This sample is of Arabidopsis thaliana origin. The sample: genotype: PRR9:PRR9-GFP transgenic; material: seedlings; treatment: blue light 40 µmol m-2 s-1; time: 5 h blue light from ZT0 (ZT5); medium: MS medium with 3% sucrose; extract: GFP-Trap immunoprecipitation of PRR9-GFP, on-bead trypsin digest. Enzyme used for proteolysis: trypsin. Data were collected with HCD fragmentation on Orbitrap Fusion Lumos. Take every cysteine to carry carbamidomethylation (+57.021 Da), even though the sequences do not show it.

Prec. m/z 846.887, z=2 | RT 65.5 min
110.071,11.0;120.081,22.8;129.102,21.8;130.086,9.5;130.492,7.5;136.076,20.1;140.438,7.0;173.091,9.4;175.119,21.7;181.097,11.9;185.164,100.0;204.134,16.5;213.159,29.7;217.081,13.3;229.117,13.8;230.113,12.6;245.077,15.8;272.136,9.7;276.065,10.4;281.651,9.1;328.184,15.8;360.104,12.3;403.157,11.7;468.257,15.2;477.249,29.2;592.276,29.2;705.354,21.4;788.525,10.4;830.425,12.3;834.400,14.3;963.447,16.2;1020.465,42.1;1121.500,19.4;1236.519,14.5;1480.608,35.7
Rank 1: VIDEDTGEELDCLGK (confidence 99%)
Modified residues: only the fixed ones
Molecular formula: C69H113N17O30S
Theoretical neutral mass: 1691.7560 Da
Explained intensity: 71%
Stretches of unproven order: V1-I2, C12-L13, G14-K15
Fragment ions: 129.10 -> y1-H2O | 130.09 -> y1-NH3 | 185.16 -> a2 | 204.13 -> y2 | 213.16 -> b2 | 217.08 -> internal-DT | 229.12 -> internal-ID | 245.08 -> internal-DE | 276.07 -> internal-DC | 328.18 -> b3 | 360.10 -> internal-DED | 477.25 -> y4 | 592.28 -> y5 | 705.35 -> y6 | 834.40 -> y7 | 963.45 -> y8 | 1020.47 -> y9 | 1121.50 -> y10 | 1236.52 -> y11 | 1480.61 -> y13